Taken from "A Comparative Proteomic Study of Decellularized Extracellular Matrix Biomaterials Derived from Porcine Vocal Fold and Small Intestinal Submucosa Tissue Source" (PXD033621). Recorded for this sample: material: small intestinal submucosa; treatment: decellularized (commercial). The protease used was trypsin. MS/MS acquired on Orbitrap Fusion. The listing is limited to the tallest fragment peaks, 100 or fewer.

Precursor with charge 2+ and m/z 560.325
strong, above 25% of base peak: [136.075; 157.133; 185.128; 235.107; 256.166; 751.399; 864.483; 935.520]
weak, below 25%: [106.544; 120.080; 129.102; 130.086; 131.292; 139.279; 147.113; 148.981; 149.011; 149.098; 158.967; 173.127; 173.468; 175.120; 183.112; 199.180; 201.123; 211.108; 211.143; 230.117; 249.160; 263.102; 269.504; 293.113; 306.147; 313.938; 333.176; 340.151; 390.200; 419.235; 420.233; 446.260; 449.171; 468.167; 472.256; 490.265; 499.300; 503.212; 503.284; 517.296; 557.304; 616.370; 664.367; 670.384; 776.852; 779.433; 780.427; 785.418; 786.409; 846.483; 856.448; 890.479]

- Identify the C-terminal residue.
  K, that is, lysine.

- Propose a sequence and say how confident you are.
  ALALSFALADK
Est. probability: 99%

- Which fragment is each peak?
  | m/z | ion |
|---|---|
| 157.133 | a2 |
| 935.520 | y9 |
| 751.399 | y7 |
| 185.128 | b2 |
| 256.166 | b3 |
| 864.483 | y8 |
| 235.107 | int SF |
| 664.367 | y6 |
| 201.123 | int LS |
| 517.296 | y5 |
| 333.176 | y3 |
| 120.080 | F immonium |
| 183.112 | int LS-H2O |
| 446.260 | y4 |
| 129.102 | y1-H2O |
| 147.113 | y1 |
| 306.147 | int SFA |
| 173.127 | int LS-CO |
| 130.086 | y1-NH3 |

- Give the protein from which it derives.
  Phosphoglucomutase 2 (PGM2, A0A4X1V2W4), residues 314 to 324; it is shared, with other genes numbering 8.